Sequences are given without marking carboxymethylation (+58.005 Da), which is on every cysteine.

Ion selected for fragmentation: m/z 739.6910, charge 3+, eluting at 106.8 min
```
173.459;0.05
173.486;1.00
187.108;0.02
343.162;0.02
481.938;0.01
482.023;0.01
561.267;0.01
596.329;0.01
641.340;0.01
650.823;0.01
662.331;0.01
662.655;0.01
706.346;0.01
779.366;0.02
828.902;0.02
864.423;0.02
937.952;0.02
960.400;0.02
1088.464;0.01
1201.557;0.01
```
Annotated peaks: 960.400 [y8] | 1088.464 [y9] | 1201.557 [y10] | 650.823 [y11++] | 779.366 [y13++] | 828.902 [y14++] | 864.423 [y15++] | 937.952 [y16++] | 343.162 [b3] | 561.267 [b5] | 187.108 [a2]
Candidate sequences:
1. DVQFAVEQVLQEEHFDAGR (90%)
Chemical formula: C97H145N27O33
Intensity explained: 14%
Bonds covered: 8 of 18

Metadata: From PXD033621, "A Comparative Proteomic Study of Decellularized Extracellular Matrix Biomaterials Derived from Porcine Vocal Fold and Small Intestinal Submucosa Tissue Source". The origin of the sample is Sus scrofa. Experimental condition: material: small intestinal submucosa; treatment: decellularized (commercial). The proteins were cleaved with trypsin. Instrument for these spectra: Orbitrap Fusion.